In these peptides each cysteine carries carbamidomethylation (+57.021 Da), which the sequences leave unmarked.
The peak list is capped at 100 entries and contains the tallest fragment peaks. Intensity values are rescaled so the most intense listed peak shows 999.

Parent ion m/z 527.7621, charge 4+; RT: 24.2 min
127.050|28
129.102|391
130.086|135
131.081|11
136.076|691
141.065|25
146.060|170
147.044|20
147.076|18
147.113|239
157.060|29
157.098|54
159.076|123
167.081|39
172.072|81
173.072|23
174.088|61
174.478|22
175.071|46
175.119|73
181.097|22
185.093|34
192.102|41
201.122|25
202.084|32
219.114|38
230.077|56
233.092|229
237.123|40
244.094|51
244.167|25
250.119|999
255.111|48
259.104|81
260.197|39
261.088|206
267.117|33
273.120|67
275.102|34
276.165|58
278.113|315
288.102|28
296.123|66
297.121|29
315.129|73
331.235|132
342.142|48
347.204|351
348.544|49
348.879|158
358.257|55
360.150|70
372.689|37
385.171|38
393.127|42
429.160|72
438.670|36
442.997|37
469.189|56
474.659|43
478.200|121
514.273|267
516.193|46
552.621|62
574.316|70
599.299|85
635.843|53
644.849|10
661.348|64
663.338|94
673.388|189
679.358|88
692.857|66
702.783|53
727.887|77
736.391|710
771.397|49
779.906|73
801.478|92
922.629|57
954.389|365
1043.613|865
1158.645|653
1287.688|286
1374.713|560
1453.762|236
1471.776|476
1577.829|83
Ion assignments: 147.113 [y1] | 260.197 [y2] | 331.235 [y3] | 574.316 [y5] | 673.388 [y6] | 801.478 [y7] | 1043.613 [y9] | 348.544 [y9 3+] | 1158.645 [y10] | 1287.688 [y11] | 1374.713 [y12] | 1471.776 [y13] | 736.391 [y13 2+] | 779.906 [y14 2+] | 278.113 [b2] | 129.102 [y1-H2O] | 130.086 [y1-NH3] | 635.843 [y11-NH3 2+] | 679.358 [y12-NH3 2+] | 1453.762 [y13-H2O] | 727.887 [y13-NH3 2+] | 771.397 [y14-NH3 2+] | 261.088 [b2-NH3] | 250.119 [a2] | 131.081 [internal-TG-CO] | 141.065 [internal-TG-H2O] | 157.098 [internal-SP-CO] | 159.076 [internal-TG] | 167.081 [internal-SP-H2O] | 172.072 [internal-GN] | 174.088 [internal-NS-CO] | 185.093 [internal-SP] | 202.084 [internal-NS] | 230.077 [internal-N[+0.9840]N] | 244.094 [internal-NE] | 255.111 [internal-TGN-H2O] | 259.104 [internal-GNS] | 273.120 [internal-TGN] | 297.121 [internal-NEA-H2O] | 315.129 [internal-NEA] | 360.150 [internal-TGNS] | 429.160 [internal-PSEN[+0.9840]] | 136.076 [immonium Y]
Putative peptide: NYTGNSPSEN[+0.9840]NKKVNEALK (confidence 0.60); alternatively NYTGNSPSENN[+0.9840]KKVNEALK (confidence 0.40)
The peaks do not settle the modification site.
From protein: Merozoite surface protein 1 (MSP1, Q8I0U8)
Residues: 1215-1233
Species: Plasmodium falciparum
Precursor neutral mass: 2107.019 Da

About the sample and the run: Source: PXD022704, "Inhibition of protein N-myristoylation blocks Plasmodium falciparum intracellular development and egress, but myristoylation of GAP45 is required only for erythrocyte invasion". Species: Plasmodium falciparum 3D7. Experimental condition: strain: 3D7; material: schizont-stage parasites (saponin-lysed infected erythrocytes); treatment: vehicle (DMSO); time: 11 hours labelling, 34 to 45 hours post-invasion; medium: RPMI 1640 with Albumax II; extract: YnMyr-labelled proteins, neutravidin enriched. Protease for the digest: trypsin. Data acquired on Q Exactive.